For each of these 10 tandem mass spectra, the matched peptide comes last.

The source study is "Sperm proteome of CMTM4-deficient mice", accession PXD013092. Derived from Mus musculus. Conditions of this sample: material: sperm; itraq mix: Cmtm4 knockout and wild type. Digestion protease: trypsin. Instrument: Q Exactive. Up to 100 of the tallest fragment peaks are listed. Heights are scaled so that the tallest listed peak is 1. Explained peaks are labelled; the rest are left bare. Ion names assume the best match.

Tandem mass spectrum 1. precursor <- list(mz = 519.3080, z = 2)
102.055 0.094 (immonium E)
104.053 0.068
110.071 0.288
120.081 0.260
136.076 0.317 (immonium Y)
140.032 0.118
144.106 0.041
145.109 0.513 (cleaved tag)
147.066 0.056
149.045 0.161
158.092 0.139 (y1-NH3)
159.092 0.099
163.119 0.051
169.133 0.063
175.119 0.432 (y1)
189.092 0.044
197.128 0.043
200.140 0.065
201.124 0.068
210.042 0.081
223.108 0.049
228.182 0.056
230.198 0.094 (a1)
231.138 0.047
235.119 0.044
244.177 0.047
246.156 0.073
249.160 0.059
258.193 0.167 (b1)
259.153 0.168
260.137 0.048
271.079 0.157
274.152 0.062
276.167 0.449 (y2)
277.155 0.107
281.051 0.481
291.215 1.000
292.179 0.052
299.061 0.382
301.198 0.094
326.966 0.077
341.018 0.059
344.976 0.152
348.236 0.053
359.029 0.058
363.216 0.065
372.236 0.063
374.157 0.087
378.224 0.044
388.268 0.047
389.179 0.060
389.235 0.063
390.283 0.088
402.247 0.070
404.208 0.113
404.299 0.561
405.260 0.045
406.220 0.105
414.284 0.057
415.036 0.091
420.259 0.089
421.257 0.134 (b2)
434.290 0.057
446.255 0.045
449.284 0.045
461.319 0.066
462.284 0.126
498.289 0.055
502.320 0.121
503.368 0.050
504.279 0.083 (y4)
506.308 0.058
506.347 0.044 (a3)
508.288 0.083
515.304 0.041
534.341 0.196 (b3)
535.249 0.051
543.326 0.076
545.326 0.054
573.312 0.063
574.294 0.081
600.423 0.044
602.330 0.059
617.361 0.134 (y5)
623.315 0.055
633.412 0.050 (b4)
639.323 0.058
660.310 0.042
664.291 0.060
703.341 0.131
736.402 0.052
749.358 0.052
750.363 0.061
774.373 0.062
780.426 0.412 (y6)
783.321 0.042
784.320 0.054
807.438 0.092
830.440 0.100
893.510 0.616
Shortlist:
* [+144.1021]-LYLVETR	near certain, 98%
Mods: an iTRAQ 4-plex tag on the N-terminus
Chemical formula: C45[13C]3H80N11[15N]O13
Bond coverage: 6 of 6
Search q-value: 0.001
Protein match: Low-density lipoprotein receptor-related protein 2 (Lrp2, A2ARV4)

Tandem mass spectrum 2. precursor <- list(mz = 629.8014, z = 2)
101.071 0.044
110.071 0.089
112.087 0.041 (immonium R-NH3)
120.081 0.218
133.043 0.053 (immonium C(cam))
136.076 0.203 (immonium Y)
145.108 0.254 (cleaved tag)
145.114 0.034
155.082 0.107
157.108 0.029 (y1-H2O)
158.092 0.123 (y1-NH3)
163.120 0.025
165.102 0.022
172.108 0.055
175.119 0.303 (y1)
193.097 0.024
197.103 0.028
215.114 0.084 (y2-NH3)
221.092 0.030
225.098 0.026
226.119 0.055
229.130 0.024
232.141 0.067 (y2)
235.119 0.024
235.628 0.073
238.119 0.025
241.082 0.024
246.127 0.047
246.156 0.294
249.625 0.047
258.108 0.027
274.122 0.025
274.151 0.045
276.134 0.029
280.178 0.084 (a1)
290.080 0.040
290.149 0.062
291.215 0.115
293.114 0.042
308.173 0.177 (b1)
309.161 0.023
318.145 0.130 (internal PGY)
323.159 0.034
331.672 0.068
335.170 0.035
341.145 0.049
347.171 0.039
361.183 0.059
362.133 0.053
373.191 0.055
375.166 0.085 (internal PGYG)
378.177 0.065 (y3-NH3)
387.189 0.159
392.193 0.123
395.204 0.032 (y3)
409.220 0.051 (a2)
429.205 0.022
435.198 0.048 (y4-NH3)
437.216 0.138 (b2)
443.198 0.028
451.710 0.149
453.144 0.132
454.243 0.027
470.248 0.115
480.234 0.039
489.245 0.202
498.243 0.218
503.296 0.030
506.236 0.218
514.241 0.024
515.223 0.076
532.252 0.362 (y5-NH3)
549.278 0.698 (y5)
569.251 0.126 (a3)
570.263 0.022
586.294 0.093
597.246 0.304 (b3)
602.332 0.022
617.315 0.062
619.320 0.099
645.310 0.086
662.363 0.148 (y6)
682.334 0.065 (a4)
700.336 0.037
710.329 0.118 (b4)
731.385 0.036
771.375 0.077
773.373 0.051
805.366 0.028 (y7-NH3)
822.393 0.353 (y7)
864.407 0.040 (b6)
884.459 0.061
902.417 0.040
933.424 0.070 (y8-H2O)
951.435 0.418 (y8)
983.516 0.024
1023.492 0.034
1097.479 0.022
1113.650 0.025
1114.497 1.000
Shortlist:
* [+144.1021]-YEC[+57.0215]LPGYGR	near certain, 99%
Mods: an iTRAQ 4-plex tag on the N-terminus and carbamidomethylation on C3
Chemical formula: C53[13C]3H83N14[15N]O16S
Bond coverage: 7 of 8
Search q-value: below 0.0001

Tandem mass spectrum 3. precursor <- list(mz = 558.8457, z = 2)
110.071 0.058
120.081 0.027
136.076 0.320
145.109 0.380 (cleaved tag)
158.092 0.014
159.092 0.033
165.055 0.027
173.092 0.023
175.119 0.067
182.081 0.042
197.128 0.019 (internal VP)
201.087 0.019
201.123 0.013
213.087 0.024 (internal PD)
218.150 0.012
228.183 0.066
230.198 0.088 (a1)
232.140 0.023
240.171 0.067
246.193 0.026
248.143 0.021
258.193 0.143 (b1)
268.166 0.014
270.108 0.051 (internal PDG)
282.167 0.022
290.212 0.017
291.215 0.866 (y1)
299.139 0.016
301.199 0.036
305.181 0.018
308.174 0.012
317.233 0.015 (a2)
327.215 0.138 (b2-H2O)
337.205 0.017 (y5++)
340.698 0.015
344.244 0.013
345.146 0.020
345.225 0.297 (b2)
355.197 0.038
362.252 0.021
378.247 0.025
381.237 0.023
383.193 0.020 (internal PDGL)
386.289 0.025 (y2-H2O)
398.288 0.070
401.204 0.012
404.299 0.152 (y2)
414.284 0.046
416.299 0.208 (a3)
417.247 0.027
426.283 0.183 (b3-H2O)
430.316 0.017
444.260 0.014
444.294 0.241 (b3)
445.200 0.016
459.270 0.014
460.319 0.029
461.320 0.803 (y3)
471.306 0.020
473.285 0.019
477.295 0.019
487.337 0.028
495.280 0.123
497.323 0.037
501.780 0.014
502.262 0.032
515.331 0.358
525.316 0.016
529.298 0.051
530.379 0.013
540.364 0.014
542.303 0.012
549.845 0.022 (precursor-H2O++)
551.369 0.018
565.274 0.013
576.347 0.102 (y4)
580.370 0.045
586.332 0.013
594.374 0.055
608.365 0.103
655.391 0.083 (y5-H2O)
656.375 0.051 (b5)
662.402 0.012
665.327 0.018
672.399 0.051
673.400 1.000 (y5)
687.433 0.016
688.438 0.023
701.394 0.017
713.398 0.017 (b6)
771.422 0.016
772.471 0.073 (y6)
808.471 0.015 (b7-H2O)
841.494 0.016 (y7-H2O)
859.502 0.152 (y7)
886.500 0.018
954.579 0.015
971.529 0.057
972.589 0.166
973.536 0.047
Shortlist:
* [+144.1021]-LSVPDGLK[+144.1021]	near certain, 99%
Mods: an iTRAQ 4-plex tag on the N-terminus and an iTRAQ 4-plex tag on K8
Chemical formula: C45[13C]6H89N11[15N]2O14
Bond coverage: 7 of 7
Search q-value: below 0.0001
Protein match: Band 3 anion transport protein (Slc4a1, P04919)

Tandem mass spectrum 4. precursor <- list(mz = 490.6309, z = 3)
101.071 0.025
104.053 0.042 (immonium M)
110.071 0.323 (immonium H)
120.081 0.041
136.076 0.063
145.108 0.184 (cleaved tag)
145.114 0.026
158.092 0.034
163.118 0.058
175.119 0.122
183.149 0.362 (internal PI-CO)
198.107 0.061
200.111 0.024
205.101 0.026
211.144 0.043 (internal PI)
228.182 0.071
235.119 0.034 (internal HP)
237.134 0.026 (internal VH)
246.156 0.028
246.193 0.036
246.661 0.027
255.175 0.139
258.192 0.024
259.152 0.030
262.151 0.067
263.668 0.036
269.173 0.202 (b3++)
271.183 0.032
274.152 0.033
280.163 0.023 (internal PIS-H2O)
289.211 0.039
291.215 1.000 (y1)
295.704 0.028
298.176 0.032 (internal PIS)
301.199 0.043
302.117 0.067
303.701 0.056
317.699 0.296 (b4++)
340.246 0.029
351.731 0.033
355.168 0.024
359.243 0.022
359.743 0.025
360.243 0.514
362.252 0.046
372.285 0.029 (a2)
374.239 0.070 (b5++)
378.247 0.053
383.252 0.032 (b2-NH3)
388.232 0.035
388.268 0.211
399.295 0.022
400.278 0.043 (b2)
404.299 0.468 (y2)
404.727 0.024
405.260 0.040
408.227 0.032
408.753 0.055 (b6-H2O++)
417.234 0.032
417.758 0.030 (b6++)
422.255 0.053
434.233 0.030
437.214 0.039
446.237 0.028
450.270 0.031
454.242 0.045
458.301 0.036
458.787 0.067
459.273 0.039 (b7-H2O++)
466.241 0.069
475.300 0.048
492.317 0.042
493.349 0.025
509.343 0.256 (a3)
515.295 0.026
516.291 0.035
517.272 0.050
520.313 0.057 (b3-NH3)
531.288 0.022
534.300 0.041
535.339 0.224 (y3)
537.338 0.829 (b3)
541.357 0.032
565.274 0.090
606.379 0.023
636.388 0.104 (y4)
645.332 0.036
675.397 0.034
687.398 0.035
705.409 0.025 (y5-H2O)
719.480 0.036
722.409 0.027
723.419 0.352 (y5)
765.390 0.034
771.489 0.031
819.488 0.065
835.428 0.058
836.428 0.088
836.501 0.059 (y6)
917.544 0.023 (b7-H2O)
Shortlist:
* [+144.1021]-RVHPISTMIK[+144.1021]	near certain, 99%
Mods: an iTRAQ 4-plex tag on the N-terminus and an iTRAQ 4-plex tag on K10
Chemical formula: C60[13C]6H116N18[15N]2O15S
Bond coverage: 8 of 9
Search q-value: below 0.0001
Protein match: L-lactate dehydrogenase A chain (Ldha, P06151)

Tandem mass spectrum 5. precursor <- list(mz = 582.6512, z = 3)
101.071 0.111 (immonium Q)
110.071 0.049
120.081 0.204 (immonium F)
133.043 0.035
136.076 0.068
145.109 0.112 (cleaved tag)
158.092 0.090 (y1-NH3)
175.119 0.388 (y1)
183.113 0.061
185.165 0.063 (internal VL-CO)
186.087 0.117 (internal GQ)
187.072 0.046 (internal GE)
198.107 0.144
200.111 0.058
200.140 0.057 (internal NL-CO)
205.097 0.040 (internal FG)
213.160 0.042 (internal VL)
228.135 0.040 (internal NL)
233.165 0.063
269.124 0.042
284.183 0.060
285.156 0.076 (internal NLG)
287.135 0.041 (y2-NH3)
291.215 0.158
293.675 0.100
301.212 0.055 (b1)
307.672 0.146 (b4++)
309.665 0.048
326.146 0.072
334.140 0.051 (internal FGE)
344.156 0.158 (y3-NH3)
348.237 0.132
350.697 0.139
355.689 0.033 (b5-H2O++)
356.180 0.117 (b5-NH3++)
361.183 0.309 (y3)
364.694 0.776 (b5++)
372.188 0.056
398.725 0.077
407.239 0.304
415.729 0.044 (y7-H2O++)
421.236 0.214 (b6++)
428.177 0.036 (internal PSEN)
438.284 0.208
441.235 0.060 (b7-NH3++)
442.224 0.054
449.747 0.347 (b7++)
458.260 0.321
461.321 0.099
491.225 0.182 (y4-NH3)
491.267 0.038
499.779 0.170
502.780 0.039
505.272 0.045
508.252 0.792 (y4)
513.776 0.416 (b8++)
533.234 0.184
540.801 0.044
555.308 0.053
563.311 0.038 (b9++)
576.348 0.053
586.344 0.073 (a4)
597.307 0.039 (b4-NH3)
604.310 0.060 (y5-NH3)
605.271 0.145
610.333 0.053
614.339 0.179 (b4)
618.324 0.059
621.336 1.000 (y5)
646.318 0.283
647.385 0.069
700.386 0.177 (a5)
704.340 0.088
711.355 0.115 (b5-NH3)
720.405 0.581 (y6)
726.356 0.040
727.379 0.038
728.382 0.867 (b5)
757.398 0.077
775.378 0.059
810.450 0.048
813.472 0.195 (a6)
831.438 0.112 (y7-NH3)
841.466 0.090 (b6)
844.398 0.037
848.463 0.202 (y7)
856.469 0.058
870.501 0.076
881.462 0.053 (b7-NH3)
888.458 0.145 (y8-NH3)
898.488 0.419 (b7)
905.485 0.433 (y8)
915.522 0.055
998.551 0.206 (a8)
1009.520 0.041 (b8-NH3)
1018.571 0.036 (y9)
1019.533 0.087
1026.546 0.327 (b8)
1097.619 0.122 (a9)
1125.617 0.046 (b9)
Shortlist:
* [+144.1021]-RPSENLGQVLFGER	near certain, 99%
Mods: an iTRAQ 4-plex tag on the N-terminus
Chemical formula: C73[13C]3H124N23[15N]O23
Bond coverage: 10 of 13
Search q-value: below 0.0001
Protein match: Transmembrane 9 superfamily member 2 (Tm9sf2, P58021)

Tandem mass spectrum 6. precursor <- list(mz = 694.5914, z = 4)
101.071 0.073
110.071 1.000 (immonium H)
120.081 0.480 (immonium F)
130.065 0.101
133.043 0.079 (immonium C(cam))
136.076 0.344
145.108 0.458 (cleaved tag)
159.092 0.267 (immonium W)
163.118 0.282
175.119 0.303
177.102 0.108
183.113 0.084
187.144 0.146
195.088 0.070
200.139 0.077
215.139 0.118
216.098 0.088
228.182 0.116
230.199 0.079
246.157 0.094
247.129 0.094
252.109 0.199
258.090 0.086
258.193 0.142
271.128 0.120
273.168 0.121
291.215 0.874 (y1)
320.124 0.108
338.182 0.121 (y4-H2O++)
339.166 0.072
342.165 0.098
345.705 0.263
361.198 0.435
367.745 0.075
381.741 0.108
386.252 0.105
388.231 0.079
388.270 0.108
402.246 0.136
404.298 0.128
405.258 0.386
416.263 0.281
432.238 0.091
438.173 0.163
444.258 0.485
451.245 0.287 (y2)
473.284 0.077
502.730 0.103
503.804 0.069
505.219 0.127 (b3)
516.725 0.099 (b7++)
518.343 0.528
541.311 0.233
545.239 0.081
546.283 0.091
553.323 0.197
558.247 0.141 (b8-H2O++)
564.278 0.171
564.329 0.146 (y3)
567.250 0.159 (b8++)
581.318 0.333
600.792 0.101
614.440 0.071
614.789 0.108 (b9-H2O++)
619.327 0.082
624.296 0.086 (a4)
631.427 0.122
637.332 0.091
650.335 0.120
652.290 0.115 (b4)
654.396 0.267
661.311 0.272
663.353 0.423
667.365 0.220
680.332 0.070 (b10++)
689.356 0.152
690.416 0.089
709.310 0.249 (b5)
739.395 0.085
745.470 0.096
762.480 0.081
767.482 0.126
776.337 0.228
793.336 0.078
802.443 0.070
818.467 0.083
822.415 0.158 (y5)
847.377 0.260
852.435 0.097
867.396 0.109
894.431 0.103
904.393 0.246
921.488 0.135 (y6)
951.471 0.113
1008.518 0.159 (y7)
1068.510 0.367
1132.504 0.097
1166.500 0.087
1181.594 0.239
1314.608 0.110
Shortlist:
* [+144.1021]-C[+57.0215]EAFGWHTIIVDGHSVEELC[+57.0215]K[+144.1021]	near certain, 99%
Mods: an iTRAQ 4-plex tag on the N-terminus, carbamidomethylation on C1, carbamidomethylation on C20 and an iTRAQ 4-plex tag on K21
Chemical formula: C117[13C]6H187N31[15N]2O36S2
Bond coverage: 12 of 20
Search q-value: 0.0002
Protein match: Transketolase (Tkt, P40142)

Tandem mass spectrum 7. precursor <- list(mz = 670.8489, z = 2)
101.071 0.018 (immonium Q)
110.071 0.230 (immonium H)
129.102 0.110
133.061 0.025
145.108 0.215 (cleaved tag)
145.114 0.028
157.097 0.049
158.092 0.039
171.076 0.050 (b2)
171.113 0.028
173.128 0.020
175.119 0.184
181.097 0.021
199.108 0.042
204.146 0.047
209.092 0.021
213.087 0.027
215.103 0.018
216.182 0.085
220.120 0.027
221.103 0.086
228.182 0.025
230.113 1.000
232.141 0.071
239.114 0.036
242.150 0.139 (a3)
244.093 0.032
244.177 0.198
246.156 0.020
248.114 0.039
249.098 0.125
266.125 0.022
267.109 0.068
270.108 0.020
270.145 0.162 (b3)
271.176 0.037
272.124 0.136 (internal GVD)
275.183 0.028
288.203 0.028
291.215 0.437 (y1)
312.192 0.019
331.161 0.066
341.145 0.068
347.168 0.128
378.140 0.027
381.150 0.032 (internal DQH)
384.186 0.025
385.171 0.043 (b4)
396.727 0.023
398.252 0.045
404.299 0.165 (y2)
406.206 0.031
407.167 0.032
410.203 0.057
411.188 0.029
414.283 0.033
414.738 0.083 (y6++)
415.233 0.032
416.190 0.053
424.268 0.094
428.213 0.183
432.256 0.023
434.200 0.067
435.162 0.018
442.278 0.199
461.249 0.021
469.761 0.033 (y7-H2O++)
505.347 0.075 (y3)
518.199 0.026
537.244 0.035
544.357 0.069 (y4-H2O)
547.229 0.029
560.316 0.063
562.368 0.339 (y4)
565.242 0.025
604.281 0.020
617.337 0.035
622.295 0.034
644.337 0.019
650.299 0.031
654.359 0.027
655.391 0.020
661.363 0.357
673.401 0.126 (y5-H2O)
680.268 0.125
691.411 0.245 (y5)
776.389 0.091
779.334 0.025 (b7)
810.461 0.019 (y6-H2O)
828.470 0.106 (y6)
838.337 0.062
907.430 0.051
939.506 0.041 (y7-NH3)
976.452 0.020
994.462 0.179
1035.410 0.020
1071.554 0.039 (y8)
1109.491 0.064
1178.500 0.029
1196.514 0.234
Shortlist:
* [+42.0106]-AGVDQHEGTIK[+144.1021]	near certain, 99%
Mods: acetylation on the N-terminus and an iTRAQ 4-plex tag on K11
Chemical formula: C54[13C]3H93N16[15N]O20
Bond coverage: 9 of 10
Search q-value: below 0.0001
Protein match: Putative protein-lysine deacylase ABHD14B (Abhd14b, E9QN99)

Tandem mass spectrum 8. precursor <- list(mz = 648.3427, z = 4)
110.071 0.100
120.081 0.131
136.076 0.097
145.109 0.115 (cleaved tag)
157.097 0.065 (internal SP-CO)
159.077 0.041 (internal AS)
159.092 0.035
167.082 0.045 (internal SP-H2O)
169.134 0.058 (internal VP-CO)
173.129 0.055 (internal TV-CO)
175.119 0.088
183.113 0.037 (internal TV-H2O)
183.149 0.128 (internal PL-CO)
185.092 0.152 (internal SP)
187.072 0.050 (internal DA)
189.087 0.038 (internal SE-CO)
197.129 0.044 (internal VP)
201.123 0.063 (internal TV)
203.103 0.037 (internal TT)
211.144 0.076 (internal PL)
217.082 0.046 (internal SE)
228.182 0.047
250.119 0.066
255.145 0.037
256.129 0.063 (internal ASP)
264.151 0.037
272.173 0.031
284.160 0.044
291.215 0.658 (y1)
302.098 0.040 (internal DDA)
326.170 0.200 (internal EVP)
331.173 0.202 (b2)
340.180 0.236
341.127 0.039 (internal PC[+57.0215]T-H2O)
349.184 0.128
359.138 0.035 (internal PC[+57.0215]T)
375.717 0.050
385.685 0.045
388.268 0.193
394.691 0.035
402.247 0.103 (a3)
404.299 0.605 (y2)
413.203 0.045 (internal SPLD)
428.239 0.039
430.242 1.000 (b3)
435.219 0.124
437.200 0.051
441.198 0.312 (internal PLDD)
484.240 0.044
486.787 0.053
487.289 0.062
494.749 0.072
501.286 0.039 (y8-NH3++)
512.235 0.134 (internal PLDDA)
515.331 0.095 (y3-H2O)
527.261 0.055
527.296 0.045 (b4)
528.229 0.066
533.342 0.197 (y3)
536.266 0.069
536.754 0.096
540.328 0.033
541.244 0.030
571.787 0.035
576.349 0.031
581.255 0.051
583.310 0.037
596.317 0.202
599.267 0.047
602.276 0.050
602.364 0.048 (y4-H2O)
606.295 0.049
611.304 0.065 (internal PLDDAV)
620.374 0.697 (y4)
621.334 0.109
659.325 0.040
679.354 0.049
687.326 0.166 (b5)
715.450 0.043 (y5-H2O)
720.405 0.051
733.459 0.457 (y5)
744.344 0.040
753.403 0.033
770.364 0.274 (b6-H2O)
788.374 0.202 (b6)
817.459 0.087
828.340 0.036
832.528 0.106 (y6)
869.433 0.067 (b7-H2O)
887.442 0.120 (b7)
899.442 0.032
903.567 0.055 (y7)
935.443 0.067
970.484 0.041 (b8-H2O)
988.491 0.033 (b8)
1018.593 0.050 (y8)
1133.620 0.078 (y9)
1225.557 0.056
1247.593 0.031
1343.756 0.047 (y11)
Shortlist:
* [+144.1021]-GEVPC[+57.0215]TVTTASPLDDAVLSELK[+144.1021]	near certain, 99%
Mods: an iTRAQ 4-plex tag on the N-terminus, carbamidomethylation on C5 and an iTRAQ 4-plex tag on K22
Chemical formula: C106[13C]6H188N26[15N]2O39S
Bond coverage: 17 of 21
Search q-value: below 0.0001
Protein match: ATP synthase peripheral stalk subunit OSCP, mitochondrial (Atp5po, Q9DB20)

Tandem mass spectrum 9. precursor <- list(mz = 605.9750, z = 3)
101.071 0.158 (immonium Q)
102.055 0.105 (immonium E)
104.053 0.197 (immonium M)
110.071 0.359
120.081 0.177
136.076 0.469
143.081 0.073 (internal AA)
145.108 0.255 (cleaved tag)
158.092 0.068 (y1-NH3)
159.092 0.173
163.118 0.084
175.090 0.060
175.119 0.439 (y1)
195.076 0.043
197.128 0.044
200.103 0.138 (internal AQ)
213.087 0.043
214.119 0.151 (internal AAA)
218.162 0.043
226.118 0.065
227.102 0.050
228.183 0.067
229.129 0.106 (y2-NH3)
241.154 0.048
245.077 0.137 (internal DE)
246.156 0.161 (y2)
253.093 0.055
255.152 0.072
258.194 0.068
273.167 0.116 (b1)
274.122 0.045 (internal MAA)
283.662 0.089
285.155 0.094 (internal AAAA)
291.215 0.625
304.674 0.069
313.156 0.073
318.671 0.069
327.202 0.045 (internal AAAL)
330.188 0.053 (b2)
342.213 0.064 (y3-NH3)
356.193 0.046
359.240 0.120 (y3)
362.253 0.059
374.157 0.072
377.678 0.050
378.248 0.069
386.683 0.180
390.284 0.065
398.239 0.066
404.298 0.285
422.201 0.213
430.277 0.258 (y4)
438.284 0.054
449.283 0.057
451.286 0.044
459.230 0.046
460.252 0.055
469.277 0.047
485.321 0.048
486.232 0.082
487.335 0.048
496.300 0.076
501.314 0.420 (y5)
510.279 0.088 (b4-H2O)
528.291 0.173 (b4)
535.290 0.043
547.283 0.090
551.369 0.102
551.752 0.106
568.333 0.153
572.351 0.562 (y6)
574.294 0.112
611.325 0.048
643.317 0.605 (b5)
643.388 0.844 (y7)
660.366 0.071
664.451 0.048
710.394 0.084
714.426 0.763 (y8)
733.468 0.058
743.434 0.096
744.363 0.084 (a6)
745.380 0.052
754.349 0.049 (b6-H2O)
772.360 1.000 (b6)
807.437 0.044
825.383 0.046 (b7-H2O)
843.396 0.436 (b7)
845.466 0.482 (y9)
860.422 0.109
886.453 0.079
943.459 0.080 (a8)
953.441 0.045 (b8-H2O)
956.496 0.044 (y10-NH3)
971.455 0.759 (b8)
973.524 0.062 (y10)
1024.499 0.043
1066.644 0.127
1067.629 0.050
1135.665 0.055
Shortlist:
* [+144.1021]-QGPTDEAQMAAAAALAR	near certain, 99%
Mods: an iTRAQ 4-plex tag on the N-terminus
Chemical formula: C72[13C]3H126N23[15N]O26S
Bond coverage: 15 of 16
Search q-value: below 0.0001
Protein match: UBX domain-containing protein 6 (Ubxn6, Q99PL6)

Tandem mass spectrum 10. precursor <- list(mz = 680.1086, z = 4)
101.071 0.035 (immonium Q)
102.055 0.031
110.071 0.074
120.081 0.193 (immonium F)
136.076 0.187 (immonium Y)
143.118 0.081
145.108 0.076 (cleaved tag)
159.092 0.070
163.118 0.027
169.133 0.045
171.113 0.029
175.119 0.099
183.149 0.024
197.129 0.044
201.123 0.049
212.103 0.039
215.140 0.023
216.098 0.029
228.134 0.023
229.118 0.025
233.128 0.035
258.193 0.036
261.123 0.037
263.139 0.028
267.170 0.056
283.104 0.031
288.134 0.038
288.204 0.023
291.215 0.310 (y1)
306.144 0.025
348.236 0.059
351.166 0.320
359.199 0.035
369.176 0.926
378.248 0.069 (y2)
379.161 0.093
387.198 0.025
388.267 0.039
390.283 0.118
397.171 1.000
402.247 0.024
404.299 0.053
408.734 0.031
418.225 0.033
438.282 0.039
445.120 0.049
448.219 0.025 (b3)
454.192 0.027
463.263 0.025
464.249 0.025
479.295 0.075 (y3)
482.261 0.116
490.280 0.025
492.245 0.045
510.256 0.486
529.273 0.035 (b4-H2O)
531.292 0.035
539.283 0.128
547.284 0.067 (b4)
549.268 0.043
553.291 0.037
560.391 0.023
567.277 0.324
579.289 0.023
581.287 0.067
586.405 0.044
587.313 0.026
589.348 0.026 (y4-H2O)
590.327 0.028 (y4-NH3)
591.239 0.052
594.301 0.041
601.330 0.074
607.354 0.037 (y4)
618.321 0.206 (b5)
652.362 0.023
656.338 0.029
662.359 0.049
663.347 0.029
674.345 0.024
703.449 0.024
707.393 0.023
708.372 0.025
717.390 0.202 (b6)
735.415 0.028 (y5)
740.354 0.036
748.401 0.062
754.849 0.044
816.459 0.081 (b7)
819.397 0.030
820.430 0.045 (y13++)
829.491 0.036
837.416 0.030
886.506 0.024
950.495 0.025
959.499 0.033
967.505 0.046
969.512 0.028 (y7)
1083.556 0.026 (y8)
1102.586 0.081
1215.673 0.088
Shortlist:
* [+144.1021]-DSTVAVVVYDITNLNSFQQTSK[+144.1021]	near certain, 99%
Mods: an iTRAQ 4-plex tag on the N-terminus and an iTRAQ 4-plex tag on K22
Chemical formula: C114[13C]6H193N29[15N]2O40
Bond coverage: 13 of 21
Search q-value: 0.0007
Protein match: Ras-related protein Rab-6B (Rab6b, P61294)